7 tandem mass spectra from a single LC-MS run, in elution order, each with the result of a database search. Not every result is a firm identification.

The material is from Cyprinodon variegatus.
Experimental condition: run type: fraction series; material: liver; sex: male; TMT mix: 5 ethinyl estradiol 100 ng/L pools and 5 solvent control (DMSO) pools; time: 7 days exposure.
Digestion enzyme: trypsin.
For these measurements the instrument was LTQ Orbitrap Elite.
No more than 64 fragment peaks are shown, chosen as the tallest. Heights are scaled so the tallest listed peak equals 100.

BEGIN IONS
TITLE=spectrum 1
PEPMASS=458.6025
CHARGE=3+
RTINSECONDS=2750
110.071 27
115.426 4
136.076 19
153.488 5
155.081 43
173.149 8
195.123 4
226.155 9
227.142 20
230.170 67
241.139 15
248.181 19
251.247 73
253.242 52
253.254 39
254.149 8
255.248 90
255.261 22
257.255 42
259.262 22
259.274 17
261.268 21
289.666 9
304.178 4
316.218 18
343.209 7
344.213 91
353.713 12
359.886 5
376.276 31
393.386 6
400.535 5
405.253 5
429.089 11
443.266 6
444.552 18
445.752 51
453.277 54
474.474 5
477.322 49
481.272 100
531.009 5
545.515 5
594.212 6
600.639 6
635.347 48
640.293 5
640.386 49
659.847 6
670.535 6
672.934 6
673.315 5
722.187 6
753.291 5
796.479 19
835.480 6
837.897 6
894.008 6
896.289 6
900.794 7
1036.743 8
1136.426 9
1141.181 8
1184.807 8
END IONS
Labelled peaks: {"481.272": "b2", "344.213": "b1", "230.170": "cleaved tag", "453.277": "a2", "477.322": "y2", "640.386": "y3", "635.347": "b4", "376.276": "y1", "110.071": "immonium H", "136.076": "immonium Y", "796.479": "y5", "316.218": "a1", "241.139": "b2^2", "289.666": "b3^2", "254.149": "int. PGV"}
Sequences that fit:
- (tmt)-NHPGVYTK(tmt) (0.99)

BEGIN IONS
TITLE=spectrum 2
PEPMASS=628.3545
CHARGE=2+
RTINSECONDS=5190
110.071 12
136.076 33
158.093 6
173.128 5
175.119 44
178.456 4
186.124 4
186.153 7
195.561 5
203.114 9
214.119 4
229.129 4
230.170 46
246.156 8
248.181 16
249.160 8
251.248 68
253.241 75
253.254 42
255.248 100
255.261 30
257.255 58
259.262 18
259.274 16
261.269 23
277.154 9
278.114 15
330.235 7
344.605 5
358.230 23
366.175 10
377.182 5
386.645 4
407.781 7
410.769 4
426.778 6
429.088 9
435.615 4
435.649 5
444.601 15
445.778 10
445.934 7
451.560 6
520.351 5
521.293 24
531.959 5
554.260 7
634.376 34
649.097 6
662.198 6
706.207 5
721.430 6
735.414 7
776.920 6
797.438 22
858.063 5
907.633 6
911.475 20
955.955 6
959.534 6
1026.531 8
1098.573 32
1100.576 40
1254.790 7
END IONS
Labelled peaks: {"230.170": "cleaved tag", "175.119": "y1", "634.376": "b3", "136.076": "immonium Y", "521.293": "b2", "358.230": "b1", "797.438": "b4", "911.475": "b5", "246.156": "y2", "554.260": "int. YLYN", "735.414": "y6", "330.235": "a1", "158.093": "y1-NH3", "377.182": "int. YNV", "229.129": "y2-NH3"}
Sequences that fit:
- (tmt)-QYLYNVAR (0.99)

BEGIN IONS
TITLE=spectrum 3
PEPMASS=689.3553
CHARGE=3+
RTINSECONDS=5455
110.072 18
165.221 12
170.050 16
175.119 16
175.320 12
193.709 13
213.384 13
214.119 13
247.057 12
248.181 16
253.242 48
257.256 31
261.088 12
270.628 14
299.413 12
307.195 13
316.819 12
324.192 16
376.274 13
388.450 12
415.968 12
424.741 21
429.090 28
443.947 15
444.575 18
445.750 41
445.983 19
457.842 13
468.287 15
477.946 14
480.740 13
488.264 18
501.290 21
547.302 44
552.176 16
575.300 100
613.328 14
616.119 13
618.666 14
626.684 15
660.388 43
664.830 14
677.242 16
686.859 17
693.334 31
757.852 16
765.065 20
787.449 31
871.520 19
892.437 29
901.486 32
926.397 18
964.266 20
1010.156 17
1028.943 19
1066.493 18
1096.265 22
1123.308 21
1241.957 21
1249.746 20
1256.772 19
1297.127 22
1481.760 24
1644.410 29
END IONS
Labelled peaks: {"575.300": "b5", "547.302": "a5", "901.486": "b8", "787.449": "b7", "693.334": "y6", "892.437": "y8", "1066.493": "y10", "488.264": "b4", "175.119": "y1"}
Sequences that fit:
- (tmt)-GSGGSIVNVSSQASSC(cam)ALR (0.90)

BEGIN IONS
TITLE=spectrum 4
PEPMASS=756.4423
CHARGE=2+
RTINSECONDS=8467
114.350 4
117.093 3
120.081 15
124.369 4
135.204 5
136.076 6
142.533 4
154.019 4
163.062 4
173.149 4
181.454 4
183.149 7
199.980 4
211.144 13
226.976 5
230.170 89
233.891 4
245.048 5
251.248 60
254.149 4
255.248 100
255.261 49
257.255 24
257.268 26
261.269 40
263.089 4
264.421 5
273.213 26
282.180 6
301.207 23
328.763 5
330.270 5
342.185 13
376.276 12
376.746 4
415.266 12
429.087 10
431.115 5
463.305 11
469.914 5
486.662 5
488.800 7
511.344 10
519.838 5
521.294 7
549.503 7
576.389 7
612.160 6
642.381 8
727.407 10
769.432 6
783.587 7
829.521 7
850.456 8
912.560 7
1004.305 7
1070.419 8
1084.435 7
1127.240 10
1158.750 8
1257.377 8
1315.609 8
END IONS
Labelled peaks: {"230.170": "cleaved tag", "273.213": "a1", "301.207": "b1", "376.276": "y1", "463.305": "y2", "511.344": "b3", "642.381": "b4", "576.389": "y3", "136.076": "immonium Y"}
Sequences that fit:
- (tmt)-APLMMYISK(tmt) (0.90)

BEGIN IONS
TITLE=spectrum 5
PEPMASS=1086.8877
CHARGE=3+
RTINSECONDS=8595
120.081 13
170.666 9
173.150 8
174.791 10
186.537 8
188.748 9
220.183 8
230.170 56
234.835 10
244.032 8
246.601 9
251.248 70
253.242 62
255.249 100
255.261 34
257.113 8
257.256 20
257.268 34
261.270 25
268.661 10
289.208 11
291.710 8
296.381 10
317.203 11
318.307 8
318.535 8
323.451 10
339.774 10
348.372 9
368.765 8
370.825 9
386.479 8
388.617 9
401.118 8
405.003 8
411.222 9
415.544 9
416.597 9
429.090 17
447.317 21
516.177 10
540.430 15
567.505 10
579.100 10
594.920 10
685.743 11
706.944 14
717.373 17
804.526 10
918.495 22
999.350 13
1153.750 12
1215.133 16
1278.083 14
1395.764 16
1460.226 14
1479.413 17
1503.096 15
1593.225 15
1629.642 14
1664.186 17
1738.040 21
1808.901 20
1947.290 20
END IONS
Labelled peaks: {"230.170": "cleaved tag", "918.495": "b7", "447.317": "y2", "1808.901": "y15-NH3", "717.373": "b11^2", "120.081": "immonium F", "289.208": "a1", "317.203": "b1"}
Sequences that fit:
- (tmt)-SGPYGQVFRPDNFVFGQSGAGNNWAK(tmt) (0.60)

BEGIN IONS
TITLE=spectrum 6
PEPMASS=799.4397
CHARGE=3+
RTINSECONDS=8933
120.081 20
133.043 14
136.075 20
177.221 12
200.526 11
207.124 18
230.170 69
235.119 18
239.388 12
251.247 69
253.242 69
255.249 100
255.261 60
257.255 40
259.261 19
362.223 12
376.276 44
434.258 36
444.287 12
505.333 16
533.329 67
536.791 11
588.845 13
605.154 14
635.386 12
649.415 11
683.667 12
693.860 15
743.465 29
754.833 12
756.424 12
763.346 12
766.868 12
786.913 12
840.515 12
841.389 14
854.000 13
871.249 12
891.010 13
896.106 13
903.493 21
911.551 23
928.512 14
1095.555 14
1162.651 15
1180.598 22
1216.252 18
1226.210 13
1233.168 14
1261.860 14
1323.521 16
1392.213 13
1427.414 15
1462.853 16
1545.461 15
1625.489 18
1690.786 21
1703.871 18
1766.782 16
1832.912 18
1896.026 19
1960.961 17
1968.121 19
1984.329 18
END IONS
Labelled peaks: {"230.170": "cleaved tag", "533.329": "b3", "376.276": "y1", "434.258": "b2", "743.465": "b5", "911.551": "y6", "1180.598": "b9", "903.493": "b6", "120.081": "immonium F", "136.075": "immonium Y", "1703.871": "b14", "1832.912": "b15-H2O", "505.333": "a3", "133.043": "immonium C(cam)", "840.515": "y5"}
Sequences that fit:
- (tmt)-FGVPLC(cam)YGGPHAAFFAVK(tmt) (0.99)

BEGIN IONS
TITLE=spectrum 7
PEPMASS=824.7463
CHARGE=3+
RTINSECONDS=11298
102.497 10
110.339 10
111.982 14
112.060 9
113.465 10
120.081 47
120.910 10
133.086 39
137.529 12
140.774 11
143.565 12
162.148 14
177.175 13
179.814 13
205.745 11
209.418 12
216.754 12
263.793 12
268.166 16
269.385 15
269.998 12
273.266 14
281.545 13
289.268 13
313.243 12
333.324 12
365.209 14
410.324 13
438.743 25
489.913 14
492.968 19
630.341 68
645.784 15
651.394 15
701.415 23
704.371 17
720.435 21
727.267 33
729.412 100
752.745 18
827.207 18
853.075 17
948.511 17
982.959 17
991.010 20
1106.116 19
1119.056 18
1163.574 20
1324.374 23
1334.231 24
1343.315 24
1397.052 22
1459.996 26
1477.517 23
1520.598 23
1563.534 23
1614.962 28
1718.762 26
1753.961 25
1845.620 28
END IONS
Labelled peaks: {"729.412": "b5", "630.341": "b4", "120.081": "immonium F", "727.267": "y5", "701.415": "a5", "1163.574": "b9"}
Sequences that fit:
- (tmt)-TQGNVFATDAILATLMC(cam)C(cam)TR (0.60)